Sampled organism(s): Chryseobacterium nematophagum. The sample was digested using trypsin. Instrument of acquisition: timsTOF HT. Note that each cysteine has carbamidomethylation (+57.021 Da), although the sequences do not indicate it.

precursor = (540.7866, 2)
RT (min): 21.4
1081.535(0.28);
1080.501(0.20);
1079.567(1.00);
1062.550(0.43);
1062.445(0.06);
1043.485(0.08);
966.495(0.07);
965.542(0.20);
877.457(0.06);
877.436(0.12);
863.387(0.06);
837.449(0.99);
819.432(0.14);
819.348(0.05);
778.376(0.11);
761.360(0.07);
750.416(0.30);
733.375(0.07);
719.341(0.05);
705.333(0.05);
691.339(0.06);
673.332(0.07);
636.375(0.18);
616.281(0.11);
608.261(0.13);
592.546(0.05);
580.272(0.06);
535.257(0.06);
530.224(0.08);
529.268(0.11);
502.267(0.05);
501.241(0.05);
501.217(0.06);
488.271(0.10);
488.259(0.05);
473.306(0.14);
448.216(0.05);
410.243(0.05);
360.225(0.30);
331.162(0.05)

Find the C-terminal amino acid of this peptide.
Lysine (K).

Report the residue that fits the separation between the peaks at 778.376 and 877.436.
The observed gap, 99.060, agrees with the residue mass of valine (V), 99.068.

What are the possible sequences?
DKSNYIGVGK
How sure: 99%

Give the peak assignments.
- 331.162: b3
- 360.225: y4
- 473.306: y5
- 636.375: y6
- 750.416: y7
- 778.376: b7
- 819.432: y8-H2O
- 837.449: y8
- 877.436: b8
- 965.542: y9

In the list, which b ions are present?
b3, b7 and b8.

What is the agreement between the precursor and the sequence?
That is an error of -2.3 ppm, since the calculated m/z is 540.7878.

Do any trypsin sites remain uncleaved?
Yes, 1: after K2.